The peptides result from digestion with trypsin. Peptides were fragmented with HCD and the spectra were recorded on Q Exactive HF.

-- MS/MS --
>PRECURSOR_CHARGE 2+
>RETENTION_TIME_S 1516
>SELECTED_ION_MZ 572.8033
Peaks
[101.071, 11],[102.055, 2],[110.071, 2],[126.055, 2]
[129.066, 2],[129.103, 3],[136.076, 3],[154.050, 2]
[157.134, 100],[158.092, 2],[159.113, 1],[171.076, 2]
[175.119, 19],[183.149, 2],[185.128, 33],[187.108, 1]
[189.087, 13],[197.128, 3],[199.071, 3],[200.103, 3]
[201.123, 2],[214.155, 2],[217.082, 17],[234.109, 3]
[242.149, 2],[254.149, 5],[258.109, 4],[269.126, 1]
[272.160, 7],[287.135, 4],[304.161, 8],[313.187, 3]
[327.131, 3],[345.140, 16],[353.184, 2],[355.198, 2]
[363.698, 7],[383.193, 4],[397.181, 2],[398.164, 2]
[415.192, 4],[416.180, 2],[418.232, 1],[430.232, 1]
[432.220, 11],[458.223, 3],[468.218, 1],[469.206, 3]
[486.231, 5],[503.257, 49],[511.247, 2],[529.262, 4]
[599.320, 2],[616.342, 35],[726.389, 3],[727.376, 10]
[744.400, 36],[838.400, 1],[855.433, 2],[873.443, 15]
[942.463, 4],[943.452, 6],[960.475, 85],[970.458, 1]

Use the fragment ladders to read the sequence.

The precursor ion (m/z 572.8033, charge 2+) has a neutral mass of 1143.592 Da.

Reading the y ions from the C-terminus, with water plus a proton (19.018) as the start:
y1 175.119: +156.101 = R
y2 304.161: +129.042 = E
y3 432.220: +128.059 = Q
y4 503.257: +71.037 = A
y5 616.342: +113.085 = L/I
y6 744.400: +128.058 = Q
y7 873.443: +129.043 = E
y8 960.475: +87.032 = S
Difference between MH+ and the last y ion: 184.12 = possibly A + L/I (order not shown)

Here is the b series, read from the N-terminus and starting from a proton (1.007):
b2 185.128: +184.121 = possibly A + L/I (order not shown)
b3 272.160: +87.032 = S
b5 529.262: +257.102 = possibly A + W, or E + Q (order not shown)

Result: <gap 184.121>SEQLAQER, incomplete where a mass is shown. Each L may be isoleucine.

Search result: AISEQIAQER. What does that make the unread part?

184.121 = AI (calculated 184.121)
Whole peptide: calculated 1143.588 Da, measured 1143.592.

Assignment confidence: 0.99
Fragment ions:
a2+	157.134
y8+	960.475
y4+	503.257
y6+	744.400
y5+	616.342
b2+	185.128
y1+	175.119
int. SE	217.082
int. SEQ	345.140
y7+	873.443
int. SE-CO	189.087
y3+	432.220
immonium Q	101.071
y6-NH3+	727.376
y2+	304.161
y6-H2O++	363.698
b3+	272.160
y8-NH3+	943.452
y4-NH3+	486.231
b3-H2O+	254.149
b5+	529.262
y3-NH3+	415.192
b4-H2O+	383.193
int. EQ	258.109
y8-H2O+	942.463
y2-NH3+	287.135
int. AQ	200.103
int. QIA	313.187
int. SE-H2O	199.071
int. SEQ-H2O	327.131
int. ISEQ	458.223
y6-H2O+	726.389
y7-H2O+	855.433
int. QI-CO	214.155
int. IS	201.123
y1-NH3+	158.092
b5-H2O+	511.247
immonium E	102.055
y5-NH3+	599.320
int. QI	242.149